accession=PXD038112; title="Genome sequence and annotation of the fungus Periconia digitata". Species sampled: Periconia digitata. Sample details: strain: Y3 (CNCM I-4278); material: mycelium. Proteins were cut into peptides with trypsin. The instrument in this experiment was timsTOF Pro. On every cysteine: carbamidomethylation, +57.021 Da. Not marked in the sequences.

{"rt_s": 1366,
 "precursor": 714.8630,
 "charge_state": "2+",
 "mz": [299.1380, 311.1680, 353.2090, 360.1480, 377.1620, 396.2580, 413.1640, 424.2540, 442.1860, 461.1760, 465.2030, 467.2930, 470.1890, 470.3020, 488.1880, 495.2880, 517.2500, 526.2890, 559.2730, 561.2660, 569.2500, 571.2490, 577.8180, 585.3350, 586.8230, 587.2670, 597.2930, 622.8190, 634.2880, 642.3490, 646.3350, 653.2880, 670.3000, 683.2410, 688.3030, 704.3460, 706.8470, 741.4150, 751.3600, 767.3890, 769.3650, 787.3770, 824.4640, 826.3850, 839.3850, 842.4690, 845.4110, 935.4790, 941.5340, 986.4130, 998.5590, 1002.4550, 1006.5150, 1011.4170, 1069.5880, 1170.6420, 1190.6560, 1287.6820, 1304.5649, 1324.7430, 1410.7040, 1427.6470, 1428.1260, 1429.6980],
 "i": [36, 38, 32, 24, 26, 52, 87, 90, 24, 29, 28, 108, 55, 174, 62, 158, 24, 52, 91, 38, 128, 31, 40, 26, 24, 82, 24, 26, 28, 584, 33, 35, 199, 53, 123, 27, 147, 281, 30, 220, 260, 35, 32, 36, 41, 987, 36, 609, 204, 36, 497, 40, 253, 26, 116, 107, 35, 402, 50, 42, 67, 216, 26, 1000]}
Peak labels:
y4	470.3020
y5 +D	585.3350
y6 +G	642.3490
y7 +V	741.4150
y8 +T	842.4690
y9 +V	941.5340
y10 +G	998.5590
y11 +A	1069.5880
y12 +T	1170.6420
b5	488.1880
b6 +V	587.2670
b7 +T	688.3030
b8 +V	787.3770
y8-H2O	824.4640
y11-H2O++	526.2890
b4-H2O	413.1640
b5-H2O	470.1890
b6-H2O	569.2500
b7-H2O	670.3000
b8-H2O	769.3650
b9-H2O	826.3850
Peptide call: EETAGVTVGDPVVR
P(correct): 0.99
Modified residues: none
Precursor error: -9.9 ppm
Share of listed intensity explained: 48%
Bond coverage: 9 of 13
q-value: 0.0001
Neutral mass: 1427.711 Da
Specificity: one end was not made by the enzyme
Stretches of unproven order: P11-R14